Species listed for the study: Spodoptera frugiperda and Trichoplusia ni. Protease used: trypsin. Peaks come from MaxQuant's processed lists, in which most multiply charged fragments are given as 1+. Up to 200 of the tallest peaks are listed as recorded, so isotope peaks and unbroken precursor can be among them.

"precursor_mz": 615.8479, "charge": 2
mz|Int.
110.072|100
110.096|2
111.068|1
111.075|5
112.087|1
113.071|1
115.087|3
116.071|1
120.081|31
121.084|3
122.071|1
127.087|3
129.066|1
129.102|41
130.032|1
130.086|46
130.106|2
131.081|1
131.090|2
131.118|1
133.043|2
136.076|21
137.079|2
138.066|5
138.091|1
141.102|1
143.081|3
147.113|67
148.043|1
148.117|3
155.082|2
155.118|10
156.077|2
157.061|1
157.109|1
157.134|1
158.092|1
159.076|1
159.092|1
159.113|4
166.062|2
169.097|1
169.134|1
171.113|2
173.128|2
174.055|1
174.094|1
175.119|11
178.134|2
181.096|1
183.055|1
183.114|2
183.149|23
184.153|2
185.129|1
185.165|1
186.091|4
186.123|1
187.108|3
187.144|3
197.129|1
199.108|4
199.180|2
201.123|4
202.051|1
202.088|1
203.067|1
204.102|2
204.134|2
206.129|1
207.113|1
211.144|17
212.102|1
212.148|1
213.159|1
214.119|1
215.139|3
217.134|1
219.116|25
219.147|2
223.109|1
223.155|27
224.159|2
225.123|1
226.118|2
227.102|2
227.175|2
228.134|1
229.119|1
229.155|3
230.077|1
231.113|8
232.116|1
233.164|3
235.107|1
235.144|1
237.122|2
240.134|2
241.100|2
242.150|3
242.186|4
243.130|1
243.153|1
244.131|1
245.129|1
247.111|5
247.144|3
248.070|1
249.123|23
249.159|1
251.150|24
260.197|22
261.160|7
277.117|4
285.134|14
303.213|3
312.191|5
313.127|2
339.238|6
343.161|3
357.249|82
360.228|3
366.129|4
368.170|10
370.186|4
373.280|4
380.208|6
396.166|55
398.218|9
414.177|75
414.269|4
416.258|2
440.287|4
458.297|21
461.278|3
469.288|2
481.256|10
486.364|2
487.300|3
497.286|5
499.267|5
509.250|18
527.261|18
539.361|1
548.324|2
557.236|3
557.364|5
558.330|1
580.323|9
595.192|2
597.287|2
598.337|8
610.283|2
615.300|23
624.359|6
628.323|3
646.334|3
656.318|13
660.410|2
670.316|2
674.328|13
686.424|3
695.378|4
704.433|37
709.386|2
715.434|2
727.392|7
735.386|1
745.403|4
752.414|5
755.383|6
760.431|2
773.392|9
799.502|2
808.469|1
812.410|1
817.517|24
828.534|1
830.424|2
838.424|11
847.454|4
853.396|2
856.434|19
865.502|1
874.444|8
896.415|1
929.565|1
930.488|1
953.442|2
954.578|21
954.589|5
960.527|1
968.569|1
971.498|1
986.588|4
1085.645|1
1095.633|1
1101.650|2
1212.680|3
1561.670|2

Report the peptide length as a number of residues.
Residue count: 10.

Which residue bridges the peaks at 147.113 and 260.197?
The distance between the peaks is 113.084, which fits the residue mass of leucine or isoleucine (L/I), 113.084.

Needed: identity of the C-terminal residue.
Lysine (K)

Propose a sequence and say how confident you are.
EFHIFVTPLK - 99%

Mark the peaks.
y1+ (147.113), y2+ (260.197), y3+ (357.249), y4+ (458.297), y5+ (557.364), y6+ (704.433), y7+ (817.517), y8+ (954.578), y9+ (1101.650), b2+ (277.117), b3+ (414.177), b4+ (527.261), b5+ (674.328), b6+ (773.392), b7+ (874.444), b8+ (971.498), y1-H2O+ (129.102), y1-NH3+ (130.086), y2-H2O+ (242.186), y3-H2O+ (339.238), y4-H2O+ (440.287), y6-H2O+ (686.424), y7-H2O+ (799.502), b3-H2O+ (396.166), b4-H2O+ (509.250), b5-H2O+ (656.318), b6-H2O+ (755.383), b7-H2O+ (856.434), a2+ (249.123), a4+ (499.267), a5+ (646.334), a6+ (745.403), int. TP-CO (171.113), int. VT-CO (173.128), int. TP-H2O (181.096), int. VT-H2O (183.114), int. PL-CO (183.149), int. TP (199.108), int. VT (201.123), int. PL (211.144), int. FV-CO (219.147), int. HI-CO (223.155), int. IF-CO (233.164), int. FV (247.144), int. HI (251.150), int. IF (261.160), int. FH (285.134), int. TPL (312.191), int. IFV (360.228), int. FHI (398.218), int. IFVT (461.278), int. HIFV (497.286), imm. H (110.072), imm. F (120.081), imm. H isotope (111.075), imm. F isotope (121.084), y1-H2O+ isotope (130.106), y1-NH3+ isotope (131.090), y1+ isotope (148.117), int. PL-CO isotope (184.153), int. PL isotope (212.148), int. HI-CO isotope (224.159)